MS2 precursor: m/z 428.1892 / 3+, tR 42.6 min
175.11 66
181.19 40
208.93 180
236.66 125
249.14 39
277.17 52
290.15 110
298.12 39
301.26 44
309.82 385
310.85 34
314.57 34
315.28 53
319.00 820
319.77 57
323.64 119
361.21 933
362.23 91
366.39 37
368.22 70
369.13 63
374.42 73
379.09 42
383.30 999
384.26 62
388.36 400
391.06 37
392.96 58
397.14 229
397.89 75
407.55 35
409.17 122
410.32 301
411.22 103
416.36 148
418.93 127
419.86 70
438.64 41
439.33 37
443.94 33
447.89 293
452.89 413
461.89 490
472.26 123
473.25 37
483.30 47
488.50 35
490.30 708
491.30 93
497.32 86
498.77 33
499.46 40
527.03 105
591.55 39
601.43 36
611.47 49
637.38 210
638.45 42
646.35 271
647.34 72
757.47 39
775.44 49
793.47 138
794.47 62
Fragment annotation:
361.21  y3
319.00  y5^2+
490.30  y4
461.89  b7^2+
452.89  b7-H2O^2+
388.36  b6-H2O^2+
646.35  b5
397.14  b6^2+
637.38  y5
793.47  b6
472.26  y4-H2O
323.64  b5^2+
290.15  y2
527.03  y8^2+
491.30  y4 isotope
362.23  y3 isotope
497.32  b8^2+
647.34  b5 isotope
368.22  b3
175.11  y1
794.47  b6 isotope
775.44  b6-H2O
638.45  y5 isotope
Leading candidate: TEHMFFEADR
Match probability: 99%
Formula: C56H79N15O18S | Monoisotopic mass: 1281.5448 Da | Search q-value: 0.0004 | Protein's organism: Butyrivibrio fibrisolvens | Order taken from the database: T1-E2, M4-F5

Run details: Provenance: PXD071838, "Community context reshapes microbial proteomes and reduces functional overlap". Digestion: trypsin. Acquired with CID fragmentation. Expect fragment mass errors of up to 0.5 m/z.